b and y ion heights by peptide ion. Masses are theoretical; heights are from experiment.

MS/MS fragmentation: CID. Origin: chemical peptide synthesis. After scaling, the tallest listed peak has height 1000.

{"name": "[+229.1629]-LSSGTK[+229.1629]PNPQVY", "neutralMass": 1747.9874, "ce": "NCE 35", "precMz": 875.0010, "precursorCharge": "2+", "productMz": [343.254, 430.286, 506.261, 516.826, 517.318, 574.340, 622.374, 670.901, 675.387, 717.357, 734.930, 784.464, 1032.645, 1074.615, 1232.684, 1243.741, 1319.716, 1406.748], "RelativeIntensity": [40, 30, 70, 80, 50, 20, 220, 80, 30, 90, 1000, 920, 220, 30, 20, 150, 30, 50], "ann": ["b1", "b2", "y4", "b6^2", "b3", "b4", "b8^2", "b9^2", "b5", "y6", "b10^2", "b11^2", "b6", "y7", "y9", "b8", "y10", "y11"]}

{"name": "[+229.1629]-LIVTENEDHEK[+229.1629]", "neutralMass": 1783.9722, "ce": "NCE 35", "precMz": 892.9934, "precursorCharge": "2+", "productMz": [343.254, 376.276, 456.338, 500.749, 505.318, 555.407, 565.270, 615.794, 640.838, 642.377, 656.454, 665.328, 705.359, 721.870, 757.404, 785.497, 886.447, 899.540, 1000.490, 1028.583, 1129.532, 1143.609, 1230.580, 1280.668, 1329.648, 1409.711, 1442.732], "RelativeIntensity": [290, 250, 320, 10, 170, 270, 20, 40, 10, 1000, 130, 40, 30, 150, 190, 220, 10, 50, 220, 140, 110, 820, 380, 80, 270, 130, 170], "ann": ["b1", "y1", "b2", "y6^2", "y2", "b3", "y7^2", "y8^2", "b9^2", "y3", "b4", "y9^2", "b10^2", "y10^2", "y4", "b5", "y5", "b6", "y6", "b7", "y7", "b8", "y8", "b9", "y9", "b10", "y10"]}

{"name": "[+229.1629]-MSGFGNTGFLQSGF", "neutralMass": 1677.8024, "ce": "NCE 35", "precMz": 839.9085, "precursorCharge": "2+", "productMz": [310.140, 361.211, 438.198, 448.243, 505.264, 551.282, 652.333, 698.351, 709.354, 755.372, 823.397, 856.420, 924.445, 970.463, 981.466, 1027.484, 1128.535, 1174.553, 1231.574, 1241.619, 1318.606, 1369.677], "RelativeIntensity": [154, 103, 282, 103, 77, 359, 590, 180, 308, 333, 770, 180, 359, 51, 282, 205, 1000, 26, 77, 847, 103, 436], "ann": ["y3", "b1", "y4", "b2", "b3", "y5", "b4", "y6", "b5", "y7", "b6", "y8", "b7", "y9", "b8", "y10", "b9", "y11", "y12", "b10", "y13", "b11"]}

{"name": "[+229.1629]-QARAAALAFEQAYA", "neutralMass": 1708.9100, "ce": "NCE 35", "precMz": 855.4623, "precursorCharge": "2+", "productMz": [429.266, 565.338, 581.257, 585.367, 629.859, 641.333, 656.404, 676.852, 693.888, 727.441, 728.325, 729.407, 798.478, 799.362, 810.938, 911.562, 912.446, 982.600, 983.483, 1129.668, 1258.711, 1281.659, 1386.769, 1457.806], "RelativeIntensity": [20, 82, 20, 41, 204, 82, 41, 20, 735, 61, 61, 673, 102, 61, 1000, 82, 41, 122, 41, 61, 82, 20, 41, 20], "ann": ["b2", "b9^2", "y5", "b3", "b10^2", "y12^2", "b4", "y13^2", "b11^2", "b5", "y6", "b12^2", "b6", "y7", "b13^2", "b7", "y8", "b8", "y9", "b9", "b10", "y12", "b11", "b12"]}

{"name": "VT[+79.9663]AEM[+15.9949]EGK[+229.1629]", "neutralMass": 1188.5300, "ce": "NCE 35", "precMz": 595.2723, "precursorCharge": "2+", "productMz": [376.276, 433.297, 545.738, 562.340, 709.375, 757.247], "RelativeIntensity": [30, 40, 1000, 60, 20, 10], "ann": ["y1", "y2", "y7^2", "y3", "y4", "b6"]}

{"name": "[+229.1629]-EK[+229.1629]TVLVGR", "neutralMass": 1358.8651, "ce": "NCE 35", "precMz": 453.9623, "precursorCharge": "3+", "productMz": [175.119, 232.140, 272.184, 331.209, 358.739, 359.213, 409.263, 444.293, 458.797, 501.337, 515.339, 543.361, 564.873, 593.384, 644.409, 1029.671], "RelativeIntensity": [217, 43, 22, 87, 109, 109, 261, 413, 261, 326, 1000, 109, 609, 522, 87, 22], "ann": ["y1", "y2", "y5^2", "y3", "b2^2", "b1", "b3^2", "y4", "b4^2", "y7^2", "b5^2", "y5", "b6^2", "b7^2", "y6", "b5"]}

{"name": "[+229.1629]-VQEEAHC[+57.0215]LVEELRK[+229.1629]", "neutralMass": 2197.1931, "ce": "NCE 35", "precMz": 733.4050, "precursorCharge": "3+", "productMz": [266.692, 323.234, 329.239, 376.276, 387.755, 452.277, 457.297, 462.243, 501.811, 532.377, 542.258, 558.353, 586.340, 598.800, 638.368, 645.461, 648.334, 706.898, 712.856, 715.382, 742.416, 774.503, 777.377, 786.419, 806.938, 833.919, 871.459, 903.546, 911.970, 923.478, 935.488, 1002.615, 1083.509, 1115.699, 1196.593, 1275.729, 1295.661, 1412.788, 1424.704, 1483.825, 1553.747, 1666.831], "RelativeIntensity": [12, 447, 294, 706, 271, 24, 188, 294, 106, 82, 765, 271, 376, 424, 341, 247, 376, 435, 471, 835, 435, 141, 259, 577, 424, 82, 471, 329, 306, 259, 1000, 200, 47, 165, 35, 141, 47, 59, 118, 35, 106, 24], "ann": ["y2^2", "y3^2", "b1", "y1", "y4^2", "y5^2", "b2", "b6^2", "y6^2", "y2", "b7^2", "y7^2", "b3", "b8^2", "y8^2", "y3", "b9^2", "y9^2", "b10^2", "b4", "y10^2", "y4", "b11^2", "b5", "y11^2", "b12^2", "y12^2", "y5", "b13^2", "b6", "y13^2", "y6", "b7", "y7", "b8", "y8", "b9", "y9", "b10", "y10", "b11", "b12"]}

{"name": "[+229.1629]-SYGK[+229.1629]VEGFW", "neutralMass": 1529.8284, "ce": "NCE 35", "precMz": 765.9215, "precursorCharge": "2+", "productMz": [317.202, 352.166, 447.776, 480.266, 497.310, 537.287, 538.230, 561.832, 590.342, 607.824, 663.877, 894.545, 993.613, 994.556, 1051.577, 1122.656, 1179.677, 1214.641, 1326.746], "RelativeIntensity": [70, 10, 150, 50, 220, 30, 10, 1000, 360, 30, 630, 50, 40, 40, 120, 20, 20, 100, 10], "ann": ["b1", "y2", "b4^2", "b2", "b5^2", "b3", "y4", "b6^2", "b7^2", "y8^2", "b8^2", "b4", "b5", "y6", "y7", "b6", "b7", "y8", "b8"]}

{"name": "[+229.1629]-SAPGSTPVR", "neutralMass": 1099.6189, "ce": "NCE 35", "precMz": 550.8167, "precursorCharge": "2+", "productMz": [175.119, 274.187, 317.202, 357.201, 371.240, 388.239, 392.719, 472.288, 485.292, 559.320, 616.341, 629.346, 713.394, 730.393, 784.431, 827.446, 926.514], "RelativeIntensity": [302, 79, 349, 63, 159, 762, 32, 175, 111, 63, 63, 190, 1000, 793, 286, 32, 698], "ann": ["y1", "y2", "b1", "y7^2", "y3", "b2", "y8^2", "y4", "b3", "y5", "y6", "b5", "y7", "b6", "y8", "b7", "b8"]}

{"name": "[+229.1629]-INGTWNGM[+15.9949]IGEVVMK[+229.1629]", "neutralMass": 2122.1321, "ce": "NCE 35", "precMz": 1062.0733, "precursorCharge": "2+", "productMz": [376.276, 507.316, 606.385, 705.453, 801.446, 891.517, 915.489, 1004.601], "RelativeIntensity": [667, 1000, 667, 667, 333, 1000, 667, 333], "ann": ["y1", "y2", "y3", "y4", "b5", "y6", "b6", "y7"]}

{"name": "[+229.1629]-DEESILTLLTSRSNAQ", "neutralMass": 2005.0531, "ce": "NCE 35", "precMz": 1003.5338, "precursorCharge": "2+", "productMz": [345.197, 474.240, 545.796, 575.290, 603.282, 658.880, 662.322, 690.314, 702.396, 763.369, 766.918, 794.443, 803.398, 831.439, 837.959, 876.453, 894.981, 916.482, 930.499, 1017.530, 1090.585, 1130.614, 1203.669, 1243.698, 1316.753, 1344.746, 1403.785, 1431.778, 1532.828, 1587.879, 1661.870], "RelativeIntensity": [100, 100, 10, 60, 160, 30, 100, 200, 20, 140, 30, 120, 240, 40, 70, 190, 330, 540, 1000, 80, 200, 90, 220, 120, 70, 20, 120, 20, 60, 10, 80], "ann": ["b1", "b2", "y10^2", "y5", "b3", "y12^2", "y6", "b4", "y13^2", "y7", "y14^2", "b12^2", "b5", "y15^2", "b13^2", "y8", "b14^2", "b6", "b15^2", "b7", "y10", "b8", "y11", "b9", "y12", "b10", "y13", "b11", "y14", "b12", "y15"]}